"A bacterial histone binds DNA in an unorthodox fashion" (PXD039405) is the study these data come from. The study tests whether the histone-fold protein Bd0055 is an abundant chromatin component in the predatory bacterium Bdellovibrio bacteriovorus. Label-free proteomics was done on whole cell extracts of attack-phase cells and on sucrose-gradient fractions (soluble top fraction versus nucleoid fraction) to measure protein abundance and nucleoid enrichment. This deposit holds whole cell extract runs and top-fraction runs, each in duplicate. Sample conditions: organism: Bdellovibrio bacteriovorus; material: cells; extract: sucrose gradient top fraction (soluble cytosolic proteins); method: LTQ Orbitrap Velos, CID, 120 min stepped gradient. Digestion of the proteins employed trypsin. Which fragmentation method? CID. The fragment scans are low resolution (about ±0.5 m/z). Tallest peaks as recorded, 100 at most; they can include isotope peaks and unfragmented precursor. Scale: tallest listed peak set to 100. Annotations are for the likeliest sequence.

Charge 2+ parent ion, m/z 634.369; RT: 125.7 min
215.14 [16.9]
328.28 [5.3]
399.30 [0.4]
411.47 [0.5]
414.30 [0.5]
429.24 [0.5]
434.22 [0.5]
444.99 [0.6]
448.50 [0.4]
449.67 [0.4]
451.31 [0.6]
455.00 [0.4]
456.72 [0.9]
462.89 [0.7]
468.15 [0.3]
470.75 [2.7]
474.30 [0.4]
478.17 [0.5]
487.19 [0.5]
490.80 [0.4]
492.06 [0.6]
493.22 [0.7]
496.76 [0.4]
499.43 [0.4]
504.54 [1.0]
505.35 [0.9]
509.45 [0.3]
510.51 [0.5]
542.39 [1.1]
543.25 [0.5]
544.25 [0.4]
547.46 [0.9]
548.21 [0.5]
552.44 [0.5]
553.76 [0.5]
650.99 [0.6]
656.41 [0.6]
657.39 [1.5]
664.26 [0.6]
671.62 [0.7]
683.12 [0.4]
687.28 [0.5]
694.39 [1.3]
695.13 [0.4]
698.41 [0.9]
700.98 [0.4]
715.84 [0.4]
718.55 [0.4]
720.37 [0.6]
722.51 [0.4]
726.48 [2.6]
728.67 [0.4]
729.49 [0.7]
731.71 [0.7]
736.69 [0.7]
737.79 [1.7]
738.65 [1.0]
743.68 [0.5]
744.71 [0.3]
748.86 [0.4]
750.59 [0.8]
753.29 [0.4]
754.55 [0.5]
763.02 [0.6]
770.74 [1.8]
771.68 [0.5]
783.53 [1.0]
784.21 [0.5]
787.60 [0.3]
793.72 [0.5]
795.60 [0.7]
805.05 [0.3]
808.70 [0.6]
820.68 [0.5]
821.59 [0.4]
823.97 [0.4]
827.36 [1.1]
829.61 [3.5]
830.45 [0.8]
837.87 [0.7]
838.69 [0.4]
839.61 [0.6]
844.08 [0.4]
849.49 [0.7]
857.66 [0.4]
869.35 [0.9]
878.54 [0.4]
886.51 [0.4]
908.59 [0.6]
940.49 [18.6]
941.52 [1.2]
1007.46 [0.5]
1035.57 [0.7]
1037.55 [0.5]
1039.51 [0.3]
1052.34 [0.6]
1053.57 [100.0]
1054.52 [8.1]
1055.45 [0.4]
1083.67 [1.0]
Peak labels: y2 at 215.14, y3 at 328.28, b8++ at 470.75, y6 at 726.48, b8 at 940.49, b8 isotope at 941.52, b9 at 1053.57, b9 isotope at 1054.52
Putative peptide: IADEIRELLPV
Certainty: 99%
Modifications: none
Explained intensity: 73%
Cleavages seen: 3 of 10
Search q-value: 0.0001
Source protein: Iron-sulfur cluster carrier protein (B9G79_13010, A0A1Z3NAG7)
Protein positions: 256-266